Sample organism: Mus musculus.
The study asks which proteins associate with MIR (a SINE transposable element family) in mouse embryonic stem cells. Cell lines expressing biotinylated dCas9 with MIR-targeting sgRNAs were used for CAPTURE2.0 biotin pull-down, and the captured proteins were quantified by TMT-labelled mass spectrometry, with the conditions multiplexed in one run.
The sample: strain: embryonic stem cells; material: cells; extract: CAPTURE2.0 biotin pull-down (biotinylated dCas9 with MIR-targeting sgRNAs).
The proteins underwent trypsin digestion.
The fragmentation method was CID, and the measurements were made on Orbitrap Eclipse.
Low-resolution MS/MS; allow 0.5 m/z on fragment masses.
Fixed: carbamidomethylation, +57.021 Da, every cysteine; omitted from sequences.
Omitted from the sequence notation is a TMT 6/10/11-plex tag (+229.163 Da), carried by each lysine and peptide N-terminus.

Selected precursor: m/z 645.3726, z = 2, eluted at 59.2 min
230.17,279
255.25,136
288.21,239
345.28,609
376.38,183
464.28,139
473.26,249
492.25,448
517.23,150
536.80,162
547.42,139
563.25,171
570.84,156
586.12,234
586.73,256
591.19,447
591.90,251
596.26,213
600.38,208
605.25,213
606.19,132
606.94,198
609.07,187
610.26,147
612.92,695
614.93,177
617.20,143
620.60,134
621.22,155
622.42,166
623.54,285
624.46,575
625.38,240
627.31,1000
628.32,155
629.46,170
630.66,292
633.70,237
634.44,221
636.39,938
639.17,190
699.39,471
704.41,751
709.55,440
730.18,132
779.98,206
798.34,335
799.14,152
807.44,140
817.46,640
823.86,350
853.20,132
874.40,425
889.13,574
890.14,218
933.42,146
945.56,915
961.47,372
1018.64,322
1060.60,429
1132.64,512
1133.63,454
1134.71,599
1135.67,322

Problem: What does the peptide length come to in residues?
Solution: 10 residues long.

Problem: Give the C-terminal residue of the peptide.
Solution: Arginine, symbol R.

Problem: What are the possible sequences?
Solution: {"DFVILGSGPR": 0.99}

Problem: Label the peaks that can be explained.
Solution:
parent-H2O++ 636.39
y9 945.56
b4 704.41
b5 817.46
b1 345.28
y7 699.39
b2 492.25
b3 591.19
b6 874.40
b7 961.47
y8 798.34
b8 1018.64
y5 473.26
y6 586.12
a3 563.25
a2 464.28